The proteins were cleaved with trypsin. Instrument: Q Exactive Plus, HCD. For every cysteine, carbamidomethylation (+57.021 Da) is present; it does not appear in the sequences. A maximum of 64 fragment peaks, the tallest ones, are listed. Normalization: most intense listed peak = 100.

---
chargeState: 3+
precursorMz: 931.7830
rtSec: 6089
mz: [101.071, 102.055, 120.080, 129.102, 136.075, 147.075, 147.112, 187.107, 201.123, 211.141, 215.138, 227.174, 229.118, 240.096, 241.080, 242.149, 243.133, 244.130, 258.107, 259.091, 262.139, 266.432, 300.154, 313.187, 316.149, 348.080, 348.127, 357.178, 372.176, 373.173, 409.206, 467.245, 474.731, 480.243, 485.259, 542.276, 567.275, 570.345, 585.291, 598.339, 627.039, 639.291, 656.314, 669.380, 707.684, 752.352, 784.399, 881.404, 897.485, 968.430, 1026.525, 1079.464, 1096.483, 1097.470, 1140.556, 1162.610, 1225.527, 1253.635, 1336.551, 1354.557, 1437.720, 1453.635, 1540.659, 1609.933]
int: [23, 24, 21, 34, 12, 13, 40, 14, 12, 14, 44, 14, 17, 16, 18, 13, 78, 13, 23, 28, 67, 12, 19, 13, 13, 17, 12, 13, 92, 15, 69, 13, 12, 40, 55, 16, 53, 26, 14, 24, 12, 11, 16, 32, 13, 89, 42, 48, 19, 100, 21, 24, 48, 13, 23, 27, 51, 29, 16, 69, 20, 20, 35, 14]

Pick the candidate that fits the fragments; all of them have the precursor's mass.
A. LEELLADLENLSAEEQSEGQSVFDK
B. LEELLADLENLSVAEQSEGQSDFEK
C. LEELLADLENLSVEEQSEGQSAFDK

LEELLADLENLSVEEQSEGQSAFDK, option C. b and y ions matched in the spectrum: 14 for A, 13 for B and 22 for C.

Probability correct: 99%
Peak assignments:
101.071 immonium Q
102.055 immonium E
120.080 immonium F
129.102 y1-H2O+
147.112 y1+
187.107 internal-SV
201.123 internal-LS
215.138 a2+
227.174 internal-LL
229.118 internal-DL
240.096 internal-EQ-H2O
241.080 internal-EE-H2O
243.133 b2+
244.130 y2-H2O+
258.107 internal-EQ
259.091 internal-EE
262.139 y2+
300.154 internal-LAD
316.149 internal-SVE
357.178 internal-LEN
372.176 b3+
409.206 y3+
467.245 b4-H2O+
480.243 y4+
485.259 b4+
567.275 y5+
570.345 a5+
598.339 b5+
669.380 b6+
752.352 y7+
784.399 b7+
881.404 y8+
897.485 b8+
968.430 y9+
1026.525 b9+
1079.464 y10-NH3+
1096.483 y10+
1140.556 b10+
1225.527 y11+
1253.635 b11+
1336.551 y12-H2O+
1354.557 y12+
1453.635 y13+
1540.659 y14+